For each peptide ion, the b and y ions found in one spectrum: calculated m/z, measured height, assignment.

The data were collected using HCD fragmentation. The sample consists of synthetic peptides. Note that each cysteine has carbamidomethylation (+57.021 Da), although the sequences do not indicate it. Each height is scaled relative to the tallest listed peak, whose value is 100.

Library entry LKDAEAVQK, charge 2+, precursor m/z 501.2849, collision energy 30
147.11 6 y1
242.19 18 b2
275.17 8 y2
357.21 8 b3
374.24 5 y3
428.25 1 b4
444.74 44 y8++
557.29 2 b5
574.32 5 y5
628.33 4 b6
645.36 15 y6
727.40 5 b7
760.38 100 y7
855.46 3 b8
888.48 6 y8

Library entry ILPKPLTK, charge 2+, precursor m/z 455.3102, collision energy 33
147.11 8 y1
227.18 15 b2
248.16 13 y2
342.23 55 y6++
361.24 2 y3
398.77 8 y7++
458.30 100 y4
586.39 6 y5
683.45 99 y6
796.53 4 y7

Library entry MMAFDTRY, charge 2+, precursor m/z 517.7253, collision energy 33
182.08 5 y1
263.09 24 b2
334.13 10 b3
338.18 2 y2
439.23 72 y3
554.26 17 y4
701.33 31 y5
772.36 100 y6
903.40 31 y7

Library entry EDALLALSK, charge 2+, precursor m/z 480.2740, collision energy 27
147.11 6 y1
234.14 36 y2
245.08 14 b2
316.11 13 b3
322.72 4 y6++
347.23 27 y3
358.24 2 y7++
418.27 86 y4
429.20 3 b4
531.35 100 y5
644.43 25 y6
715.47 24 y7
830.50 6 y8

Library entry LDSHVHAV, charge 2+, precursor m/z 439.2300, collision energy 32
118.09 21 y1
189.12 36 y2
229.12 38 b2
281.66 17 y5++
325.17 46 y6++
326.18 100 y3
345.17 47 b6++
380.69 15 b7++
382.69 34 y7++
453.21 21 b4
552.28 27 b5
562.31 14 y5
649.34 32 y6
689.34 20 b6
760.37 4 b7
764.37 45 y7

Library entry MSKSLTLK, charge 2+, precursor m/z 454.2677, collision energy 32
147.11 84 y1
219.08 17 b2
260.20 20 y2
345.23 18 y6++
347.17 4 b3
361.24 23 y3
388.75 42 y7++
434.21 5 b4
474.33 14 y4
547.29 4 b5
561.36 84 y5
648.34 11 b6
689.46 49 y6
761.42 4 b7
776.49 100 y7